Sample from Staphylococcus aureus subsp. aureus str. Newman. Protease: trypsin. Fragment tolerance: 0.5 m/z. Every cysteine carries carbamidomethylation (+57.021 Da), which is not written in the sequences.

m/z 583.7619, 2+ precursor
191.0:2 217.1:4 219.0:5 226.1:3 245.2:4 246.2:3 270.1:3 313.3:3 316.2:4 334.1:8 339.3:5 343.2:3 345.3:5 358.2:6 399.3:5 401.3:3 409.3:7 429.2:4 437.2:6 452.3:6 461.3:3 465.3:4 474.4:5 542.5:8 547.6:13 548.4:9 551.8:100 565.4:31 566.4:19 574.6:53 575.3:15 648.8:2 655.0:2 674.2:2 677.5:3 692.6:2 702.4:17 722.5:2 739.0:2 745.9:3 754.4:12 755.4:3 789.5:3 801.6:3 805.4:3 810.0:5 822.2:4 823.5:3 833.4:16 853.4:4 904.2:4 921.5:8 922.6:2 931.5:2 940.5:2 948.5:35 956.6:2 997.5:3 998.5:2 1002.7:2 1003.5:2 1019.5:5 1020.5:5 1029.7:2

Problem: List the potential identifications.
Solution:
1. M[Oxidation]ADMNNEVVK (confidence 99%)

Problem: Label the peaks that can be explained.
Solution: {"b2": 219.0, "y2": 246.2, "b3-18": 316.2, "b3": 334.1, "y3": 345.3, "a4": 437.2, "b4": 465.3, "y4": 474.4, "precursor-18^2+": 574.6, "y6": 702.4, "b7-17": 805.4, "b7": 822.2, "y7": 833.4, "b8": 921.5, "b8 isotope": 922.6, "y8": 948.5, "y9": 1019.5}